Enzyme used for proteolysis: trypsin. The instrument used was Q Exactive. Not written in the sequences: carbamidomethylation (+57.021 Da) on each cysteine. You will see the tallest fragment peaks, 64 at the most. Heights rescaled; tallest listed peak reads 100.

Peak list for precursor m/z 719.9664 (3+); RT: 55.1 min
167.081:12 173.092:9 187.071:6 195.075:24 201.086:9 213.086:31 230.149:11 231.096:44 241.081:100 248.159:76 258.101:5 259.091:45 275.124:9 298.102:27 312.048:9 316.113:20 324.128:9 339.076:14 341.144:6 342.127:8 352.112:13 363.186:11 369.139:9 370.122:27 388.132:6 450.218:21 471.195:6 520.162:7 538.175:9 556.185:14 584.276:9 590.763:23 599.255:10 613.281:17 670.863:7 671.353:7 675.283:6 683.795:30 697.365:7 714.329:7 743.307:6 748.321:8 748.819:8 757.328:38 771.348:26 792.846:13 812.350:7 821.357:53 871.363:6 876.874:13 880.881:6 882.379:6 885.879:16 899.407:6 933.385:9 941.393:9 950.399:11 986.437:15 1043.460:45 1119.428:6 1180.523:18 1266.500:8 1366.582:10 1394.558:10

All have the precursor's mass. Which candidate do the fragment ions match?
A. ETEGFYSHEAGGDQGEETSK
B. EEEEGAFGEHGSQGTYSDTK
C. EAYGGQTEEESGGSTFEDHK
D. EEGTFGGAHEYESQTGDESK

Pick B, EEEEGAFGEHGSQGTYSDTK. Tally of matched b and y ions: 3 for A, 20 for B, 1 for C and 6 for D.

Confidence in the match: near certain
Identified fragments: 241.081 = b2-H2O, 248.159 = y2, 821.357 = y16++, 1043.460 = y10, 259.091 = b2, 231.096 = a2, 757.328 = y14++, 683.795 = y13++, 298.102 = int(EEG-H2O), 370.122 = b3-H2O, 771.348 = y7, 590.763 = y11++, 450.218 = y4, 316.113 = int(EEG), 1180.523 = y11, 613.281 = y5, 885.879 = y17++, 986.437 = y9, 556.185 = b5-H2O, 876.874 = y17-H2O++, 792.846 = y15++, 950.399 = y18++, 230.149 = y2-H2O, 363.186 = y3, 1366.582 = y13, 173.092 = y3-H2O++, 941.393 = y18-H2O++, 324.128 = int(GEH), 748.819 = y14-NH3++, 748.321 = y14-H2O++, 714.329 = y6, 812.350 = y16-H2O++, 675.283 = y13-NH3++, 899.407 = y8, 471.195 = int(FGEH), 187.071 = int(EG), 388.132 = b3, 882.379 = y8-NH3